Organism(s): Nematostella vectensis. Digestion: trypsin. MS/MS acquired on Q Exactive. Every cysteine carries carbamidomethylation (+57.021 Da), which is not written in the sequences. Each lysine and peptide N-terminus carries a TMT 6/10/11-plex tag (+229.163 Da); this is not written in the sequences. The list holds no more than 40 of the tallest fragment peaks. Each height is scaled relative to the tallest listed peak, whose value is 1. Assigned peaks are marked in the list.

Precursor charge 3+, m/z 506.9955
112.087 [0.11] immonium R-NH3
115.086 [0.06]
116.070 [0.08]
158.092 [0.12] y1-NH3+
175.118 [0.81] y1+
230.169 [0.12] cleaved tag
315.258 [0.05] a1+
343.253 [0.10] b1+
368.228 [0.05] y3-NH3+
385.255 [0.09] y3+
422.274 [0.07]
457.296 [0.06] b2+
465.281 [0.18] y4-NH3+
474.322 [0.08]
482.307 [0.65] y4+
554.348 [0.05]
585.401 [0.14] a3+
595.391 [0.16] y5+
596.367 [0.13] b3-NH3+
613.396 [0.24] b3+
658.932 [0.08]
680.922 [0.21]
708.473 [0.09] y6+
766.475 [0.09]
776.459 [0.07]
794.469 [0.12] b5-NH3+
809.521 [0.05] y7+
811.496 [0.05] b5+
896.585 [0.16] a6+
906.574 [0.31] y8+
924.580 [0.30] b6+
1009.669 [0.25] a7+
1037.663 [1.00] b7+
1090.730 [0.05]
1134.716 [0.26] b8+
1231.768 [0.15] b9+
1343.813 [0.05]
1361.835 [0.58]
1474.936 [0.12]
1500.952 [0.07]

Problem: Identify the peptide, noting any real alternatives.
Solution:
1. INRPTLLPPLR (0.99)

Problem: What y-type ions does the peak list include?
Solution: y1, y3, y4, y5, y6, y7 and y8.

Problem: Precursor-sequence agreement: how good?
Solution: The error is +2.5 ppm, given a calculated m/z of 506.9942.

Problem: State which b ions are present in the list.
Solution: b1, b2, b3, b5, b6, b7, b8 and b9.

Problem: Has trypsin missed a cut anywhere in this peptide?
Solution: No missed cleavages.